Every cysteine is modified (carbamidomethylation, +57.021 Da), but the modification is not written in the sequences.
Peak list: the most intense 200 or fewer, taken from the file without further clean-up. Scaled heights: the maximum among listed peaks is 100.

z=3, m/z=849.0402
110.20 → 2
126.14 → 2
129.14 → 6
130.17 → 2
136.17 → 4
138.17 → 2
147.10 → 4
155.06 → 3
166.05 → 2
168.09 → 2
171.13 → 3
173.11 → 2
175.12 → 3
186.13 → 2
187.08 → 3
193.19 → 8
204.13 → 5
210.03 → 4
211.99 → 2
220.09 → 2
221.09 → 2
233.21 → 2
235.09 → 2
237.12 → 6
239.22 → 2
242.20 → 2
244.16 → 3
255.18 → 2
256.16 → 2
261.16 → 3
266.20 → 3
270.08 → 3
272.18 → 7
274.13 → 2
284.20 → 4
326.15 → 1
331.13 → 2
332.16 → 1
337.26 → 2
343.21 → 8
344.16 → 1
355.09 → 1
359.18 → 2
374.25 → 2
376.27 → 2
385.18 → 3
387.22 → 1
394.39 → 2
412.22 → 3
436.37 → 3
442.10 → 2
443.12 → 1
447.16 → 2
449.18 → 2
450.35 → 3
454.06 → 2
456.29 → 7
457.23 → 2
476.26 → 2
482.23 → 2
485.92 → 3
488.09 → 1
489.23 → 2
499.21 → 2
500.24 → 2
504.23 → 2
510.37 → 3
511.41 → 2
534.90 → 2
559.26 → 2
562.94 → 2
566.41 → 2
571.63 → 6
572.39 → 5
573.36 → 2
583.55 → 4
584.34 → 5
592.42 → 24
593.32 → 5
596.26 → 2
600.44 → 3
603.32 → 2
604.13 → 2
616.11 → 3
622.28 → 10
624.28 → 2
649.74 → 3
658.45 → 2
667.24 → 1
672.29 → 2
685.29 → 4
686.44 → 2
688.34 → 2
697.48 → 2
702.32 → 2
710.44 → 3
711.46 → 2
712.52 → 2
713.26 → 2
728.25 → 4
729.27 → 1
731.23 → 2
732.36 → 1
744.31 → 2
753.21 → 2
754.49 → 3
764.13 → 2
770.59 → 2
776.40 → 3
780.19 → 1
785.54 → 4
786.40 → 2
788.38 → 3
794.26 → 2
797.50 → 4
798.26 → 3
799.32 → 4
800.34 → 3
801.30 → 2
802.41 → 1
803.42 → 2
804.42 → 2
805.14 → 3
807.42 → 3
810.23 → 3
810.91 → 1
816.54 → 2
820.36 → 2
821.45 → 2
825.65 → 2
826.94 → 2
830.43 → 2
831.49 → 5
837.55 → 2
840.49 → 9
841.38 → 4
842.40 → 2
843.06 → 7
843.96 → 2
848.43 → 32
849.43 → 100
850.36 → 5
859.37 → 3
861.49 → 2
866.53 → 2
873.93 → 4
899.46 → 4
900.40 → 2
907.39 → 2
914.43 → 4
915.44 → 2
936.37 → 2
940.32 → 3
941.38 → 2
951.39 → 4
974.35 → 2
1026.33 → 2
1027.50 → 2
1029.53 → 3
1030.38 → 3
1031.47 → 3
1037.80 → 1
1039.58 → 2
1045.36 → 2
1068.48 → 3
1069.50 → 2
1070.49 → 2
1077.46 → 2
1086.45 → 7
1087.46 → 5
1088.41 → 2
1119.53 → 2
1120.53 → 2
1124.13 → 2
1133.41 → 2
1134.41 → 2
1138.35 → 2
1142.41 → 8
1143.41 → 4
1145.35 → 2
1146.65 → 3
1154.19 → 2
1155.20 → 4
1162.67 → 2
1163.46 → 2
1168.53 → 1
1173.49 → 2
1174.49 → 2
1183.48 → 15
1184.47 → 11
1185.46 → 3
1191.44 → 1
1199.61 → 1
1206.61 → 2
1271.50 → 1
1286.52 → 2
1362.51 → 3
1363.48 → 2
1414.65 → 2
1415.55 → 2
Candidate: unassigned

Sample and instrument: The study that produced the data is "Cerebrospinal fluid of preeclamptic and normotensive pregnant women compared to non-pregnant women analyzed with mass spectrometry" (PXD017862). Biological source: Homo sapiens. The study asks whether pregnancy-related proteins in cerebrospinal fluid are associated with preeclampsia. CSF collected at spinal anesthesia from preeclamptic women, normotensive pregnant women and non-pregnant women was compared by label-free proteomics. Proteins were subjected to digestion with trypsin. The peptide ions were fragmented by HCD; the mass spectrometer was Orbitrap Fusion Lumos. The fragment scans are low resolution (about ±0.5 m/z).